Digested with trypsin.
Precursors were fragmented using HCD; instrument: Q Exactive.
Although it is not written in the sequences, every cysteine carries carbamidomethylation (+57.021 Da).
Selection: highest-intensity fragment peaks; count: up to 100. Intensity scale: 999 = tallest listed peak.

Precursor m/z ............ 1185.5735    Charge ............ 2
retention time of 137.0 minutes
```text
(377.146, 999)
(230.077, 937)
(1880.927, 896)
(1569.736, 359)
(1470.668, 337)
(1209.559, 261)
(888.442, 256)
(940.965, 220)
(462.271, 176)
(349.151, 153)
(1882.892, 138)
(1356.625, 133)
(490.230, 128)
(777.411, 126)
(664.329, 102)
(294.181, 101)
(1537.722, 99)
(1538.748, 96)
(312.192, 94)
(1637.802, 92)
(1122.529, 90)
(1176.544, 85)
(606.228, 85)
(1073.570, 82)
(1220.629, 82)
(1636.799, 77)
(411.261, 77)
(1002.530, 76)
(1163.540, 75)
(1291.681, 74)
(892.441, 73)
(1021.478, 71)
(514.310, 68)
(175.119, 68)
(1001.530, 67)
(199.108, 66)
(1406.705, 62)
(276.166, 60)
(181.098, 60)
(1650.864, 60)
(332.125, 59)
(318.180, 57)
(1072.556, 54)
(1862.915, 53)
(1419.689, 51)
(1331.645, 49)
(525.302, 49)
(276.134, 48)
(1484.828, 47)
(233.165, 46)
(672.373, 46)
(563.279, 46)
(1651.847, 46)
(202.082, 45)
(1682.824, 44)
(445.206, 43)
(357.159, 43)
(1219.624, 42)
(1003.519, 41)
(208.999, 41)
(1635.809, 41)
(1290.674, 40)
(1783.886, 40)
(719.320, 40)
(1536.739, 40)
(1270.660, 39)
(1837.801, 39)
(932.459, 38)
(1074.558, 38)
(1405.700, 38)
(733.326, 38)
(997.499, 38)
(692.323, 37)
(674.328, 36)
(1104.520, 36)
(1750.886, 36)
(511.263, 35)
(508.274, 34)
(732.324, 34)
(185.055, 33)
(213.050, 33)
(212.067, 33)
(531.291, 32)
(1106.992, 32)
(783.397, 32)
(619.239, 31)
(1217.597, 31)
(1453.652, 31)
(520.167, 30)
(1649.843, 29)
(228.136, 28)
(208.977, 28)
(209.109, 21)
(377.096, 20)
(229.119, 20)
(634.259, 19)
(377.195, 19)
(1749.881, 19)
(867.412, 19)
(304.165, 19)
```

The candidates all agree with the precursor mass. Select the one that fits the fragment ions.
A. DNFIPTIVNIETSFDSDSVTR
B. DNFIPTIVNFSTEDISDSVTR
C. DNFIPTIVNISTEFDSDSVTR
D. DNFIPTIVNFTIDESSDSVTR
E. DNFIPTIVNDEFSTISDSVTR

Candidate B.

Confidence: confident
Peaks accounted for: 175.119 (y_1); 181.098 (int PT-H2O); 199.108 (int PT); 202.082 (a_2); 212.067 (b_2-H2O); 213.050 (b_2-NH3); 229.119 (int DI); 230.077 (b_2); 276.166 (y_2); 294.181 (int IPT-H2O); 312.192 (int IPT); 349.151 (a_3); 377.146 (b_3); 411.261 (int PTIV); 462.271 (y_4); 490.230 (b_4); 525.302 (int PTIVN); 664.329 (y_6); 672.373 (int PTIVNF); 777.411 (y_7); 783.397 (b_7-H2O); 892.441 (y_8); 932.459 (y_17-NH3^2); 940.965 (y_17^2); 997.499 (y_18^2); 1021.478 (y_9); 1104.520 (y_10-H2O); 1122.529 (y_10); 1209.559 (y_11); 1356.625 (y_12); 1453.652 (y_13-NH3); 1470.668 (y_13); 1569.736 (y_14); 1682.824 (y_15); 1783.886 (y_16); 1862.915 (y_17-H2O); 1880.927 (y_17)